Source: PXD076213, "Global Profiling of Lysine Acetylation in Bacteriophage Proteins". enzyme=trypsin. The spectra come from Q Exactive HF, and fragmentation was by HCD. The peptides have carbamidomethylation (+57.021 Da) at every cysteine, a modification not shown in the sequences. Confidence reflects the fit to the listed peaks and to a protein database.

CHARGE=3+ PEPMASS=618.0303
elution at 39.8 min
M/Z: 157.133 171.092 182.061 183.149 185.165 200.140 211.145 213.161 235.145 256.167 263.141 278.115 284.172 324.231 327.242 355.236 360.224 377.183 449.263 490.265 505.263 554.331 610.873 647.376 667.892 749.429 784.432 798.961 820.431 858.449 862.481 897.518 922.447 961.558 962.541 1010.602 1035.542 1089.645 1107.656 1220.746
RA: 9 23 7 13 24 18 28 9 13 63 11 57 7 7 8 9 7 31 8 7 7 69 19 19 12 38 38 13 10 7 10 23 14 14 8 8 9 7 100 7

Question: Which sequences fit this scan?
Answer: AAIVYNLPIIHSTVNVK, 0.99

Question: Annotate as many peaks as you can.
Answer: 183.149 is internal LP-CO, 185.165 is internal IV-CO, 211.145 is internal LP, 213.161 is internal IV, 235.145 is internal VY-CO, 256.167 is b3, 263.141 is internal VY, 278.115 is internal YN, 324.231 is internal LPI, 327.242 is a4, 355.236 is b4, 360.224 is y3, 377.183 is internal VYN, 449.263 is y8^2, 490.265 is internal IVYN, 554.331 is y10^2, 610.873 is y11^2, 647.376 is y6, 667.892 is y12^2, 749.429 is y13^2, 784.432 is y7, 798.961 is y14^2, 897.518 is y8, 1010.602 is y9, 1089.645 is y10-H2O, 1107.656 is y10, 1220.746 is y11

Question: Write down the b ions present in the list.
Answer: b3 and b4.

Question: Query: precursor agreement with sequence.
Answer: The calculated m/z equals 618.0279; accordingly, the error equals +3.9 ppm.